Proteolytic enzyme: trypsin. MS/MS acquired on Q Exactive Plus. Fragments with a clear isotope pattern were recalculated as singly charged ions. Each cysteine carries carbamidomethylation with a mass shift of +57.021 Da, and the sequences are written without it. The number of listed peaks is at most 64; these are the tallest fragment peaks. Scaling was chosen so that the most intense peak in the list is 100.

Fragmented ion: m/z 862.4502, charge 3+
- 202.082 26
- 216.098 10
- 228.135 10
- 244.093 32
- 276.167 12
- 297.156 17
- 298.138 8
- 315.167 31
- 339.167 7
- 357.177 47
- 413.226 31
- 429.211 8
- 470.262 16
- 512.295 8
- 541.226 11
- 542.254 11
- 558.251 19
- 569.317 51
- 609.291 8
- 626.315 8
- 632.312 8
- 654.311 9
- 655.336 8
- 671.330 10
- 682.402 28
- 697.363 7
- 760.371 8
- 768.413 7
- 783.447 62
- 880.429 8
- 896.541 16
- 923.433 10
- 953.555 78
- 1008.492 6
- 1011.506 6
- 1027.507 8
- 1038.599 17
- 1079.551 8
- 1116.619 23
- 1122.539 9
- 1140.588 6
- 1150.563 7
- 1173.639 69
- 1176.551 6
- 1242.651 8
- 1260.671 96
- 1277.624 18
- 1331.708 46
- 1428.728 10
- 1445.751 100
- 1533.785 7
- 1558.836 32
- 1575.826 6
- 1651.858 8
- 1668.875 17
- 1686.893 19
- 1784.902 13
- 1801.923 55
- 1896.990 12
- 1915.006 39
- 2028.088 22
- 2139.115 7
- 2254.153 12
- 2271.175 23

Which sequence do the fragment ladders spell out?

Precursor record: m/z 862.4502 | charge 3+ | neutral mass 2584.329 Da.

Start at 19.018 (water plus a proton) and follow the y series from the C-terminus:
y2 276.167: +257.149 = perhaps E + K, or R + T (order unknown)
y3 413.226: +137.059 = H
y4 512.295: +99.069 = V
y5 569.317: +57.022 = G
y6 682.402: +113.085 = L/I
y7 783.447: +101.045 = T
y8 896.541: +113.094 = L/I
y9 953.555: +57.014 = G
y10 1116.619: +163.064 = Y
y11 1173.639: +57.020 = G
y12 1260.671: +87.032 = S
y13 1331.708: +71.037 = A
y14 1445.751: +114.043 = N
y15 1558.836: +113.085 = L/I
y16 1686.893: +128.057 = Q
y17 1801.923: +115.030 = D
y18 1915.006: +113.083 = L/I
y19 2028.088: +113.082 = L/I
y21 2271.175: +243.087 = perhaps D + Q, or E + N, or G + W (order unknown)
From: last y ion; to: whole peptide (MH+); difference: 314.16 = perhaps K + W (order unknown)

Beginning at a proton (1.007), read the b ions from the N-terminus:
b2 202.082: +201.075 = perhaps N + S (order unknown)
b3 315.167: +113.085 = L/I
b4 429.211: +114.044 = N
b5 558.251: +129.040 = E
b? 1027.507: +469.256 = an unresolved gap
b? 1140.588: +113.081 = L/I

So far the sequence reads <201.075>LNELLDQLNASGYGLTLGVH<257.149>, with masses in place of the unread parts. L is written for L/I.

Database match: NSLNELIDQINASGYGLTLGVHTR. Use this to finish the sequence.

Gap 201.075 -> NS (201.075)
Gap 257.149 -> TR (257.149)
The peptide's calculated mass is 2584.325 Da.

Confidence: 0.99
Annotated peaks:
202.082  b2
216.098  internal-ASG
228.135  internal-LN
244.093  internal-NE
276.167  y2
297.156  b3-H2O
298.138  b3-NH3
315.167  b3
339.167  internal-LNE-H2O
357.177  internal-LNE
413.226  y3
429.211  b4
470.262  internal-LNEL
512.295  y4
541.226  b5-NH3
558.251  b5
569.317  y5
654.311  b6-NH3
682.402  y6
783.447  y7
896.541  y8
953.555  y9
1027.507  b9
1116.619  y10
1140.588  b10
1173.639  y11
1242.651  y12-H2O
1260.671  y12
1331.708  y13
1428.728  y14-NH3
1445.751  y14
1558.836  y15
1668.875  y16-H2O
1686.893  y16
1801.923  y17
1896.990  y18-H2O
1915.006  y18
2028.088  y19
2139.115  y20-H2O
2254.153  y21-NH3
2271.175  y21